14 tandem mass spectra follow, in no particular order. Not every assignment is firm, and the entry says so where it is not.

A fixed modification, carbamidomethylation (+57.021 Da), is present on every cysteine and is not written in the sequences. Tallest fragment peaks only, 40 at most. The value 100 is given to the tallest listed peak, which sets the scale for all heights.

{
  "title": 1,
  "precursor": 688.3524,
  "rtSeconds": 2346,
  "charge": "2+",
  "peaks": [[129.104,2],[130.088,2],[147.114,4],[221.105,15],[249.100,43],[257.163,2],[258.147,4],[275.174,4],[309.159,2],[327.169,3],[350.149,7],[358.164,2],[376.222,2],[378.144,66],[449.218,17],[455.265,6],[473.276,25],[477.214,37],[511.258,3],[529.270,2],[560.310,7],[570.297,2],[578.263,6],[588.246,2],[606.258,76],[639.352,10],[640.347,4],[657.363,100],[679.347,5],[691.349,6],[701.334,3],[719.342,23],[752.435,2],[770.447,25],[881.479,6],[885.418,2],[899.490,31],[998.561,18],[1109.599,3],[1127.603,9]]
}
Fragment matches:
y1+	147.11
y2+	275.17
y3+	376.22
y4+	473.28
y5+	560.31
y6+	657.36
y7+	770.45
y8+	899.49
y9+	998.56
y10+	1127.60
b2+	249.10
b3+	378.14
b4+	477.21
b5+	606.26
b6+	719.34
y1-H2O+	129.10
y1-NH3+	130.09
y2-H2O+	257.16
y2-NH3+	258.15
y4-H2O+	455.27
y6-H2O+	639.35
y7-H2O+	752.44
y8-H2O+	881.48
y10-H2O+	1109.60
b5-H2O+	588.25
b6-H2O+	701.33
b8-H2O+	885.42
a2+	221.11
a3+	350.15
a4+	449.22
a5+	578.26
a6+	691.35
parent-H2O++	679.35
internal PTQ-H2O	309.16
internal PTQ	327.17
internal EVE	358.16
internal PSPTQ	511.26
Assignment: [Gln->pyro-Glu]-QHEVEIPSPTQK (very high)
PTMs: cyclisation to pyroglutamate on the N-terminus | Theoretical neutral mass: 1374.6779 Da | Protein: 3',5'-cyclic-AMP phosphodiesterase 4D (PDE4D, Q08499) | Residues whose order the peaks leave open: Q1-H2

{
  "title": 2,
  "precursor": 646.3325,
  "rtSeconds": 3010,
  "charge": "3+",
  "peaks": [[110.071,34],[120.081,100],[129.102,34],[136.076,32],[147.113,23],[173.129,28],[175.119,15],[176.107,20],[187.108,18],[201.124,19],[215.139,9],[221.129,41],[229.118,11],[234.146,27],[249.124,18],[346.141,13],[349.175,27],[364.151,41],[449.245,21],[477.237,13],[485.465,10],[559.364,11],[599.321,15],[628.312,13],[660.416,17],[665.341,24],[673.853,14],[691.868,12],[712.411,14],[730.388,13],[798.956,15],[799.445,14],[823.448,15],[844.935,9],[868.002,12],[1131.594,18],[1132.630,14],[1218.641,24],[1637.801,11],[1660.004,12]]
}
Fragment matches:
y1+	147.11
y2+	234.15
y3+	349.18
y5+	599.32
y6+	712.41
y10+	1131.59
y11+	1218.64
y12++	673.85
y13++	730.39
b2+	249.12
b3+	364.15
b4+	477.24
y1-H2O+	129.10
y7-NH3+	823.45
y12-NH3++	665.34
b3-H2O+	346.14
a2+	221.13
a4+	449.25
internal DL-CO	201.12
internal DL	229.12
imm. H	110.07
imm. F	120.08
Assignment: FTDLIQSGSFQLHLDSK via the M+1 peak (high)
PTMs: none | Theoretical neutral mass: 1934.9738 Da | Protein: Thyroglobulin (TG, P01266) | Residues whose order the peaks leave open: F1-T2, G8-Q11, H13-L14

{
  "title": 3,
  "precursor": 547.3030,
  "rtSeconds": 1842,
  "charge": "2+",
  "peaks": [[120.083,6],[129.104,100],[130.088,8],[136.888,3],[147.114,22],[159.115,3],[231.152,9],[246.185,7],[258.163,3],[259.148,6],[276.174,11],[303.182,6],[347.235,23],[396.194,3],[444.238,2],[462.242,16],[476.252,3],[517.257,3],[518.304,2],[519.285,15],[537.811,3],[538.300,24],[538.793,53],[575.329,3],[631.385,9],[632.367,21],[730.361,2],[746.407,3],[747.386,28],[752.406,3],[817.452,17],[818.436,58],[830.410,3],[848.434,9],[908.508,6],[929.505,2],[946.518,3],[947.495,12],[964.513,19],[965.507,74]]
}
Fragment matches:
y1+	147.11
y2+	246.19
y3+	347.24
y5+	519.29
y6+	632.37
y7+	747.39
y8+	818.44
y9+	965.51
b2+	276.17
b4+	462.24
b5+	575.33
b8+	848.43
b9+	947.50
y1-H2O+	129.10
y1-NH3+	130.09
y7-NH3+	730.36
b2-H2O+	258.16
b2-NH3+	259.15
b4-H2O+	444.24
b8-H2O+	830.41
parent-H2O++	538.30
parent-NH3++	538.79
imm. F	120.08
Assignment: KFADIGN[Deamidated]TVK (very high)
PTMs: deamidation on N7 | Theoretical neutral mass: 1092.5815 Da | Protein: Uridine 5'-monophosphate synthase (UMPS, P11172) | Residues whose order the peaks leave open: G6-N7

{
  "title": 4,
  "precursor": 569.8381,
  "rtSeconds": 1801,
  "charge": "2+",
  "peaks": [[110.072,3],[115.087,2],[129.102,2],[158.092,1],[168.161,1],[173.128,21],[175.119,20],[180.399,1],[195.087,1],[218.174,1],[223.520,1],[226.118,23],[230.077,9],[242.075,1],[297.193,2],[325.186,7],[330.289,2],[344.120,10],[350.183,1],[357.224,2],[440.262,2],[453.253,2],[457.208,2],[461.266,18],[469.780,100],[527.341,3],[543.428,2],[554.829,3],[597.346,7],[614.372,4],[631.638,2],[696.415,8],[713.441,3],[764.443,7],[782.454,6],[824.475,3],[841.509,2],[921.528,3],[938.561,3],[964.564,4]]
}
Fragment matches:
y1+	175.12
y4+	527.34
y5+	614.37
y6+	713.44
y6++	357.22
y7+	841.51
y8+	938.56
y8++	469.78
b9+	964.56
y1-NH3+	158.09
y5-NH3+	597.35
y6-NH3+	696.42
y7-NH3+	824.48
y8-NH3+	921.53
y8-NH3++	461.27
a2+	173.13
internal PQ	226.12
internal PQV	325.19
internal SPVR	440.26
Assignment: SIPQVSPVRR (very high)
PTMs: none | Theoretical neutral mass: 1137.6618 Da | Protein: Carboxypeptidase N catalytic chain (CPN1, P15169) | Residues whose order the peaks leave open: S1-I2, P7-R9

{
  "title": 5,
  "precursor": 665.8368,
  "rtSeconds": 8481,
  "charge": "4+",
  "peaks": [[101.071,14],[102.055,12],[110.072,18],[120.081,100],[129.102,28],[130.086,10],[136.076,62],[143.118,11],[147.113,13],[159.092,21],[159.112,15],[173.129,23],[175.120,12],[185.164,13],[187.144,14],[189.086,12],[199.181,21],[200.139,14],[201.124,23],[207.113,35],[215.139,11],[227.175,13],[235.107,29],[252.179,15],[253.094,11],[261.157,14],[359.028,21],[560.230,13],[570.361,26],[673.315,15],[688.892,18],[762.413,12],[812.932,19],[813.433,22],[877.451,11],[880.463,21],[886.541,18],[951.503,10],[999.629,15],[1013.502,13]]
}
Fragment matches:
y1+	147.11
y2+	261.16
y5+	570.36
y8+	886.54
y9+	999.63
y12++	688.89
y13++	762.41
y14++	812.93
y15++	877.45
b2+	189.09
b5+	560.23
b6+	673.32
y1-H2O+	129.10
y1-NH3+	130.09
internal IS-CO	173.13
internal IS	201.12
internal SF-CO	207.11
internal SF	235.11
imm. Q	101.07
imm. E	102.06
imm. F	120.08
imm. Y	136.08
y14++ M+1	813.43
Assignment: TSQENISFETM[Oxidation]YDVLSTKPVLNK (very high)
PTMs: oxidation on M11 | Theoretical neutral mass: 2659.3051 Da | Protein: Acid ceramidase (ASAH1, Q13510) | Residues whose order the peaks leave open: T1-S2, Q3-N5, S7-F8, Y12-V14, S16-K18, P19-L21

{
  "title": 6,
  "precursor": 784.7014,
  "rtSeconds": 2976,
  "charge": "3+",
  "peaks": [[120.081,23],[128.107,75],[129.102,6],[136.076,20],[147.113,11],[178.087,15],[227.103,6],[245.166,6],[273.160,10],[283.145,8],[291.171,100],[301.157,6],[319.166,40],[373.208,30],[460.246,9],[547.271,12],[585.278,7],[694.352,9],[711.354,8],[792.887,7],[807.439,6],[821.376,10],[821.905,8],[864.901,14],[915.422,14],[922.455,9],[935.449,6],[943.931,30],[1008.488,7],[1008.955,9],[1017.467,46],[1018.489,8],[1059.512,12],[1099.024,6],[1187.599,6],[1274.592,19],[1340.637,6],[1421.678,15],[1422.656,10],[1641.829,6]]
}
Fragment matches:
y1+	147.11
y3+	373.21
y4+	460.25
y5+	547.27
y6+	694.35
y7+	807.44
y8+	922.46
y9+	1059.51
y11+	1274.59
y12+	1421.68
y14++	821.38
y15++	864.90
y16++	915.42
y17++	943.93
y18++	1017.47
b2+	319.17
y1-H2O+	129.10
y10-H2O++	585.28
y18-NH3++	1008.96
b2-H2O+	301.16
a1+	128.11
a2+	291.17
internal PE	227.10
imm. F	120.08
imm. Y	136.08
Assignment: [Acetyl]-LYFGTSGYFSQHDLFSSPEK (very high)
PTMs: acetylation on the N-terminus | Theoretical neutral mass: 2351.0746 Da | Protein: Thyroglobulin (TG, P01266) | Residues whose order the peaks leave open: L1-Y2, G7-Y8, S10-Q11, P18-E19

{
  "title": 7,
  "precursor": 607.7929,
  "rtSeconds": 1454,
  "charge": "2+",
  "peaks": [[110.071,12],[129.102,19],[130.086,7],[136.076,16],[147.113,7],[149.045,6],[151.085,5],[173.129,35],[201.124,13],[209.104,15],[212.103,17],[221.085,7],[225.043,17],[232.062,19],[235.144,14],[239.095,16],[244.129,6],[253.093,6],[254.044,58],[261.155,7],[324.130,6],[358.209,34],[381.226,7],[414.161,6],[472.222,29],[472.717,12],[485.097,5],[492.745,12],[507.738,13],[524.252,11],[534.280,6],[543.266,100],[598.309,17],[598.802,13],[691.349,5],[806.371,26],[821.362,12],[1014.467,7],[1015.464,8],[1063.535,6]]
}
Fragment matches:
y1+	147.11
y2+	261.16
y3+	358.21
y6+	691.35
y7+	806.37
y8++	472.22
y9+	1014.47
y9++	507.74
b2+	201.12
b5+	524.25
y1-H2O+	129.10
y1-NH3+	130.09
y2-NH3+	244.13
a2+	173.13
internal AHN[Deamidated]	324.13
imm. H	110.07
y9+ M+1	1015.46
Assignment: SIAHN[Deamidated]MTTPNK (very high)
PTMs: deamidation on N5 | Theoretical neutral mass: 1213.5761 Da | Residues whose order the peaks leave open: S1-I2, M6-T8

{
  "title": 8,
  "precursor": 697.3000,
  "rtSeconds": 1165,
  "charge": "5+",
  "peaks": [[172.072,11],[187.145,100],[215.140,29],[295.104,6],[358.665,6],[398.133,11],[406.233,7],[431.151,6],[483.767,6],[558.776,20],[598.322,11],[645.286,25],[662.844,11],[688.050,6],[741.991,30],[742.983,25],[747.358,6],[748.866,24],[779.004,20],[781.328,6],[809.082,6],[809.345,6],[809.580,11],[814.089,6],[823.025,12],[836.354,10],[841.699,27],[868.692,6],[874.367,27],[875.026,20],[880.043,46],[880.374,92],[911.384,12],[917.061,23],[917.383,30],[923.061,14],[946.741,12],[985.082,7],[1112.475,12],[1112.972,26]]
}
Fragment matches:
y4+	406.23
y10++	558.78
y16++	874.37
y20++	1112.97
y22+++	823.03
y24+++	880.37
y25+++	923.06
y26+++	946.74
y27+++	985.08
b2+	215.14
b7+	645.29
b12-H2O+	1112.48
a2+	187.15
internal NG	172.07
Assignment: TLNGGSDAQDGNQPQHN[Deamidated]GESNEDSKDNHEASTK (moderate); else TLNGGSDAQDGNQPQ[Deamidated]HNGESNEDSKDNHEASTK (very low); else TLNGGSDAQDGNQPQHNGESN[Deamidated]EDSKDNHEASTK (very low)

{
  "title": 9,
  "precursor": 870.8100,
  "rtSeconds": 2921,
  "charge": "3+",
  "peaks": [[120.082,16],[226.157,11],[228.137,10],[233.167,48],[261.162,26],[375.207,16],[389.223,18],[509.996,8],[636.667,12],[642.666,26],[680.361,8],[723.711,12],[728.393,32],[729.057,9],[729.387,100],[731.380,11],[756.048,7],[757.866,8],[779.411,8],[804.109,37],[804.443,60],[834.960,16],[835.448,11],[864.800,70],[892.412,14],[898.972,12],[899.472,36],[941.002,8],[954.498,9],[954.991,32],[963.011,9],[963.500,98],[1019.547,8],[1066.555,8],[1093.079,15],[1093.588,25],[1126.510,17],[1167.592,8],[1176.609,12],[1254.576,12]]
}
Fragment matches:
y17++	898.97
y18++	963.01
y19++	1019.55
y20++	1093.08
y20+++	729.06
y18-NH3++	954.50
parent-H2O+++	864.80
imm. F	120.08
y20++ M+1	1093.59
Assignment: [Acetyl]-VKRFIQENVFVAANHNGSPLSIK (low)

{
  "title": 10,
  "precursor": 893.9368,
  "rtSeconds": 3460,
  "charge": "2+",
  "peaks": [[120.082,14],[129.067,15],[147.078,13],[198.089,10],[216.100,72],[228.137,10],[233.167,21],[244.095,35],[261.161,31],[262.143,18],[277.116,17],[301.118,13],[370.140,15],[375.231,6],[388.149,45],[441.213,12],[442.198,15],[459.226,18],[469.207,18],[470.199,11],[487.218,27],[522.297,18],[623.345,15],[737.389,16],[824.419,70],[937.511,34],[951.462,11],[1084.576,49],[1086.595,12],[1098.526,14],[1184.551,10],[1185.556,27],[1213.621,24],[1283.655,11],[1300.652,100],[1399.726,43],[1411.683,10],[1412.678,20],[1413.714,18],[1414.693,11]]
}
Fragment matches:
y2+	262.14
y3+	375.23
y4+	522.30
y5+	623.35
y6+	737.39
y7+	824.42
y8+	937.51
y9+	1084.58
y10+	1213.62
y11+	1300.65
y12+	1399.73
b4+	388.15
b5+	487.22
b4-H2O+	370.14
b5-H2O+	469.21
a5+	459.23
internal NT-H2O	198.09
internal NT	216.10
internal QV	228.14
internal FI-CO	233.17
internal N[Deamidated]Q	244.10
internal FI	261.16
internal GN[Deamidated]Q	301.12
imm. F	120.08
Assignment: SGN[Deamidated]QVSEFISNTFLDK (high); else SGNQ[Deamidated]VSEFISNTFLDK (very low)
PTMs: deamidation on N3 | Theoretical neutral mass: 1785.8421 Da | Protein: 3',5'-cyclic-AMP phosphodiesterase 4D (PDE4D, Q08499) | Residues whose order the peaks leave open: S1-Q4, D15-K16

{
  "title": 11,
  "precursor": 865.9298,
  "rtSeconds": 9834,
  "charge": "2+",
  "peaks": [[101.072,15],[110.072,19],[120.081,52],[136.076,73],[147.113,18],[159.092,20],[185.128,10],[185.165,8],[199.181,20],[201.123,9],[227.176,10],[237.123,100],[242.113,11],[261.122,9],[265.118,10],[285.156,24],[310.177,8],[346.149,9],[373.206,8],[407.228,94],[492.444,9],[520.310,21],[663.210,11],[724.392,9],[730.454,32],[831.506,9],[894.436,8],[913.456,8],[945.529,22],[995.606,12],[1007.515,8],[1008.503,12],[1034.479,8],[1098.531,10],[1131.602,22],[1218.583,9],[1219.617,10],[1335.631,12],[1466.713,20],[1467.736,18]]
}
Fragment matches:
y1+	147.11
y2+	310.18
y3+	407.23
y4+	520.31
y6+	730.45
y7+	831.51
y8+	945.53
y9+	1131.60
y12+	1466.71
b2+	265.12
a2+	237.12
internal LL-CO	199.18
internal LL	227.18
internal PY	261.12
imm. Y	136.08
imm. W	159.09
Assignment: TYN[Deamidated]GYWNTPLLPYK (very high)
PTMs: deamidation on N3 | Theoretical neutral mass: 1729.8352 Da | Protein: Receptor-type tyrosine-protein phosphatase mu (PTPRM, P28827) | Residues whose order the peaks leave open: T1-Y2, N3-Y5, P9-L10

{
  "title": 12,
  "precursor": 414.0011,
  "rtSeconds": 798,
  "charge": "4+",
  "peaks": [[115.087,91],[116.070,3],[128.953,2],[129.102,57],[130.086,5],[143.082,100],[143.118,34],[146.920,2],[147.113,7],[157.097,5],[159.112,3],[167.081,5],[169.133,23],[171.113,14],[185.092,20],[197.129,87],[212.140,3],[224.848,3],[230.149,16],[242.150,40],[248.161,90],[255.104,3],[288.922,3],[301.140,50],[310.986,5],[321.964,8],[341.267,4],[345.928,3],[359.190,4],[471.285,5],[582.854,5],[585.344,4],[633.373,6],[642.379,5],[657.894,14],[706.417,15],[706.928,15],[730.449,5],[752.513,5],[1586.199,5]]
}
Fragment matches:
y1+	147.11
y2+	248.16
y6+	730.45
y11++	657.89
y12++	706.42
y12+++	471.29
b2+	143.08
b3+	242.15
y1-H2O+	129.10
y1-NH3+	130.09
y2-H2O+	230.15
y2-NH3++	116.07
y3-H2O+	359.19
a2+	115.09
internal AV-CO	143.12
internal PS-CO	157.10
internal PS-H2O	167.08
internal VP-CO	169.13
internal AV	171.11
internal PS	185.09
internal VP	197.13
Assignment: AAVPSVNKRPKKETK (high)
PTMs: none | Theoretical neutral mass: 1651.9733 Da | Protein: Protein MANBAL (MANBAL, Q9NQG1) | Residues whose order the peaks leave open: S5-R9, P10-E13

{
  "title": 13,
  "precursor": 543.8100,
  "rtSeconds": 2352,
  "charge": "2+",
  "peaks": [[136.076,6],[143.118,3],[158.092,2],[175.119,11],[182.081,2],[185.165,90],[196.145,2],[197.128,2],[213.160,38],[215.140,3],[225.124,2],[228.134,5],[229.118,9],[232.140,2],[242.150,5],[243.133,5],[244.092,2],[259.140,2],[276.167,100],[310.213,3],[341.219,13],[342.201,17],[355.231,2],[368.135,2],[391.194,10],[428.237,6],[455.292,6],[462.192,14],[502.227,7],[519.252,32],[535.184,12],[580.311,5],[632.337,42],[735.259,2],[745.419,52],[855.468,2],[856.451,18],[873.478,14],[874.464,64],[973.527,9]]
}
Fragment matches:
y1+	175.12
y2+	276.17
y3+	391.19
y4+	519.25
y5+	632.34
y6+	745.42
y7+	874.46
y8+	973.53
b2+	213.16
b3+	342.20
b4+	455.29
y1-NH3+	158.09
y2-NH3+	259.14
y4-NH3+	502.23
y7-H2O+	856.45
a2+	185.17
internal Q[Deamidated]L-CO	215.14
internal VQ[Deamidated]	229.12
internal IQ	242.15
internal Q[Deamidated]L	243.13
internal QD	244.09
internal LIQ	355.23
Assignment: IVQ[Deamidated]LIQDTR (very high)
PTMs: deamidation on Q3 | Theoretical neutral mass: 1085.6081 Da | Protein: Carboxypeptidase N catalytic chain (CPN1, P15169) | Residues whose order the peaks leave open: none

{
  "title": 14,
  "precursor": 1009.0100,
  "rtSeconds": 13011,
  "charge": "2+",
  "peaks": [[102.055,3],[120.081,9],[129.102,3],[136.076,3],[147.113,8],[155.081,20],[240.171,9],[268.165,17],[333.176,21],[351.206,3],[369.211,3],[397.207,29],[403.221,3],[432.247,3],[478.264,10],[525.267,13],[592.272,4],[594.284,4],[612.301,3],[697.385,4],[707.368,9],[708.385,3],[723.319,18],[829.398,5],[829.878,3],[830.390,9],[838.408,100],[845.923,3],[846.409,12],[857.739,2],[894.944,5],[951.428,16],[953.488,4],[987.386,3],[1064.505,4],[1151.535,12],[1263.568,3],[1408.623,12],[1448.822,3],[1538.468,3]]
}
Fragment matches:
y1+	147.11
y3+	333.18
y4+	432.25
y5+	592.27
y6+	723.32
y8+	951.43
y9+	1064.51
y10+	1151.54
y12+	1408.62
y15++	838.41
y16++	894.94
y1-H2O+	129.10
y15-H2O++	829.40
y15-NH3++	829.88
b5-NH3+	478.26
internal PG	155.08
internal IPG	268.17
internal PGLE	397.21
internal PGLEQ	525.27
internal PGLEQS	612.30
imm. E	102.06
Assignment: QVIPGLEQSLLDMCVGEK via the M+1 peak (low); else Q[Deamidated]VIPGLEQSLLDMCVGEK (low)
Protein: Peptidyl-prolyl cis-trans isomerase FKBP11 (FKBP11, Q9NYL4)

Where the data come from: Biological source: Homo sapiens. Digest: trypsin. The technique used to fragment the peptides was HCD.